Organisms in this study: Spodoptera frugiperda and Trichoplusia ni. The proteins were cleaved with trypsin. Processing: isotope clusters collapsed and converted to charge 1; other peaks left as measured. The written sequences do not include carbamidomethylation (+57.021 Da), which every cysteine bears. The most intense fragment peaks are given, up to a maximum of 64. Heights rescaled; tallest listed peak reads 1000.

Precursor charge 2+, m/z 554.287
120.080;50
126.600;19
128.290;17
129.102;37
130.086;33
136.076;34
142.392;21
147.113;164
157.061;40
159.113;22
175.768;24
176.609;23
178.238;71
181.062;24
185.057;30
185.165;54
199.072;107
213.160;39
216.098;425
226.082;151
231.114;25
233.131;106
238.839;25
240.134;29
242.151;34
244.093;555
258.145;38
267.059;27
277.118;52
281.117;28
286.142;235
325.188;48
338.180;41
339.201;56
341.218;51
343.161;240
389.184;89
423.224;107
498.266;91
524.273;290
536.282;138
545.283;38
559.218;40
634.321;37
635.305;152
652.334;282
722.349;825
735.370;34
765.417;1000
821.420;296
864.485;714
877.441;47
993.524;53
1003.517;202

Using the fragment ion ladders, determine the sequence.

From precursor m/z 554.287 and charge 2+, the neutral mass comes to 1106.559 Da.

y ions: C-terminus first, starting mass water plus a proton (19.018):
y1 147.113: +128.095 = K
y3 423.224: +276.111 = a mass that would fit E + F
y4 524.273: +101.049 = T
y5 652.334: +128.061 = Q
y6 765.417: +113.083 = L/I
y7 864.485: +99.068 = V
y8 993.524: +129.039 = E
Last y ion to MH+: 114.04 = N

In the b series, reading runs from the N-terminus and begins at a proton (1.007):
b2 244.093: +243.086 = a mass that would fit D + Q, or E + N, or G + W
b3 343.161: +99.068 = V

These singly charged ions give only part of the sequence: NEVLQT[276.111]K. Each L may be isoleucine.

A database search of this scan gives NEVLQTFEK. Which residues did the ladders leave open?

276.111: FE, 276.111 by calculation
Peptide mass: 1106.561 Da (calculated).

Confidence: high
Assignments:
F immonium 120.080
y(1)-H2O 129.102
y(1)-NH3 130.086
y(1) 147.113
VL-CO internal 185.165
VL internal 213.160
a(2) 216.098
b(2)-H2O 226.082
LQ internal 242.151
b(2) 244.093
y(2)-H2O 258.145
FE internal 277.118
VLQ internal 341.218
b(3) 343.161
y(3) 423.224
y(4) 524.273
p-H2O 2+ 545.283
y(5)-H2O 634.321
y(5)-NH3 635.305
y(5) 652.334
y(6) 765.417
y(7) 864.485
y(8) 993.524